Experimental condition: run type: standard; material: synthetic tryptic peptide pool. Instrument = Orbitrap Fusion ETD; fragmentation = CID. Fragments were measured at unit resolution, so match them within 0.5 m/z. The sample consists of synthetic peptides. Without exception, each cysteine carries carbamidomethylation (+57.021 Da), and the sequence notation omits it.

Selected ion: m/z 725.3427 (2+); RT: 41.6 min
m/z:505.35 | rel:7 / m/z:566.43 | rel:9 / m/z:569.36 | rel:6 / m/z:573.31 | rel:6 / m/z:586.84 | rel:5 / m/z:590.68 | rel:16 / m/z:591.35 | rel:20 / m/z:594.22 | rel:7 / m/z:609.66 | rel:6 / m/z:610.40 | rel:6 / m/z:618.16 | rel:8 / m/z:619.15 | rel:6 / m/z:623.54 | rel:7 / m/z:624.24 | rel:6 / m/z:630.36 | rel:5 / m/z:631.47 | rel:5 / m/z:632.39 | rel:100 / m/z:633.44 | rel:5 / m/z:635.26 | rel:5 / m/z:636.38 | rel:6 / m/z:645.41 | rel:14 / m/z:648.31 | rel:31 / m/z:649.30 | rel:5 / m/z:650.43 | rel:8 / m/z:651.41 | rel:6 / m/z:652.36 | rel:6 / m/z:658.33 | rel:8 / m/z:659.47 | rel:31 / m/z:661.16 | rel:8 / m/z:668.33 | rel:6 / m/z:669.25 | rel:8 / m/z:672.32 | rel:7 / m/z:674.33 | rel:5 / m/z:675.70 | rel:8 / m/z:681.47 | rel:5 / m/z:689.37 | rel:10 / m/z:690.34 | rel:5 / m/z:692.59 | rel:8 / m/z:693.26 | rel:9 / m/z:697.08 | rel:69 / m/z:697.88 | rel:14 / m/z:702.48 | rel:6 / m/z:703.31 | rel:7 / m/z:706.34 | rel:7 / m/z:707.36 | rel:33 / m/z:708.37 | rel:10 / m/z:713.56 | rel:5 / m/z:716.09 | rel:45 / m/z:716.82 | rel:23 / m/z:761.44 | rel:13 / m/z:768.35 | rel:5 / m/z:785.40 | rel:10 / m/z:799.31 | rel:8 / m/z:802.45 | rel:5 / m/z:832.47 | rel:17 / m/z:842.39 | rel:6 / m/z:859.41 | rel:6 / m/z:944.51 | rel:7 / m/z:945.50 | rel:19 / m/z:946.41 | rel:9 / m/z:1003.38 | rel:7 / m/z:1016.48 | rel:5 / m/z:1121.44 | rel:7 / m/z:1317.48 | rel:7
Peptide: VSPYGFFAHDPVN
Match confidence: 99%
Could also be: none close
Modifications: none | Monoisotopic mass: 1448.6725 Da | Precursor mass error: -1.1 ppm | Intensity explained: 27% | Cleavages seen: 5 of 12 | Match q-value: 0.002 | Peptide ends: one end was not made by the enzyme | Stretches of unproven order: V1-S2, P3-Y4, G5-F6, F7-D10, P11-V12
Assignments:
| m/z | ion |
|---|---|
| 799.31 | y_7 |
| 1003.38 | y_9 |
| 632.39 | y_11^2 |
| 1121.44 | b_10 |
| 1317.48 | b_12 |
| 659.47 | b_12^2 |
| 635.26 | y_6-NH3 |
| 716.09 | p-H2O^2 |